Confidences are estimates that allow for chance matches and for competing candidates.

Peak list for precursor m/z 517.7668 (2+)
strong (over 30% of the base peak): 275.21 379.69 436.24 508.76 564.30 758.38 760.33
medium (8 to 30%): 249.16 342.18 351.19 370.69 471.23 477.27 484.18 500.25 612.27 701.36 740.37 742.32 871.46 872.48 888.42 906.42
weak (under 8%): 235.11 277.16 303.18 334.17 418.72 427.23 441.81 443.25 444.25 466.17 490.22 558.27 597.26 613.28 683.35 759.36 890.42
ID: YLGHSSDKK (99%)
Modifications: none; Formula: C45H71N13O15; Monoisotopic mass: 1033.5193 Da; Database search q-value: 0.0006; Taxon: Bos taurus; Measured neutral mass: 1033.519 Da; Specificity: one end was not made by the enzyme; Stretches of unproven order: S6-D7
Labelled peaks:
* 249.16 = a2
* 275.21 = y2
* 277.16 = b2
* 334.17 = b3
* 342.18 = y6-H2O++
* 351.19 = y6++
* 370.69 = y7-H2O++
* 379.69 = y7++
* 427.23 = y8-H2O++
* 436.24 = y8++
* 471.23 = b4
* 477.27 = y4
* 508.76 = parent-H2O++
* 558.27 = b5
* 564.30 = y5
* 683.35 = y6-H2O
* 701.36 = y6
* 740.37 = y7-H2O
* 742.32 = b7-H2O
* 758.38 = y7
* 760.33 = b7
* 871.46 = y8
* 888.42 = b8

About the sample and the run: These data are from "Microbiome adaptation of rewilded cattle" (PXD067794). This sample is of Bos taurus origin. Sample conditions: material: feces; setting: rewilded free-ranging herd, forest and coastal foraging; extract: microbial cell protein, in-gel tryptic digest. The sample was digested using trypsin. Spectrometer: timsTOF Pro.